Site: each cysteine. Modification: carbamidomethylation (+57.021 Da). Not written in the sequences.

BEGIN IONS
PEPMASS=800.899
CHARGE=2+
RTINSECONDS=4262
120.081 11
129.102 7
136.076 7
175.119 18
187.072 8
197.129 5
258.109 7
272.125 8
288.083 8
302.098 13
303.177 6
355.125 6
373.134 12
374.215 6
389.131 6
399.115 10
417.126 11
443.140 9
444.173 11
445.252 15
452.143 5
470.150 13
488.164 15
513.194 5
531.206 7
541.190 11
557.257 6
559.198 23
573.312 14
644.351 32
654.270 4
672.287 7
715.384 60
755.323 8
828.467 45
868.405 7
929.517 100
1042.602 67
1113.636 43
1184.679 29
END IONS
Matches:
1. DDGEAALTLAAQAAQR, 99%
Calculated monoisotopic mass: 1599.7853 Da; Matched intensity: 89%; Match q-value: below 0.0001; Observed mass: 1599.783 Da; Order taken from the database: D1-G3
Assignments: 175.119 [y1], 187.072 [internal GE], 258.109 [internal GEA], 272.125 [internal EAA], 288.083 [b3], 302.098 [internal DGE], 303.177 [y2], 373.134 [internal DGEA], 374.215 [y3], 389.131 [a4], 399.115 [b4-H2O], 417.126 [b4], 445.252 [y4], 470.150 [b5-H2O], 488.164 [b5], 531.206 [a6], 541.190 [b6-H2O], 559.198 [b6], 573.312 [y5], 644.351 [y6], 654.270 [b7-H2O], 672.287 [b7], 715.384 [y7], 755.323 [b8-H2O], 828.467 [y8], 868.405 [b9-H2O], 929.517 [y9], 1042.602 [y10], 1113.636 [y11], 1184.679 [y12]

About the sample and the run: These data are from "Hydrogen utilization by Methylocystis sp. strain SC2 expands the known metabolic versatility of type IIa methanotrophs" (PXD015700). The analysed material came from Methylocystis hydrogenophila. Sample details: strain: SC2; material: cells. Proteins were subjected to digestion with trypsin. Acquisition instrument: Q Exactive.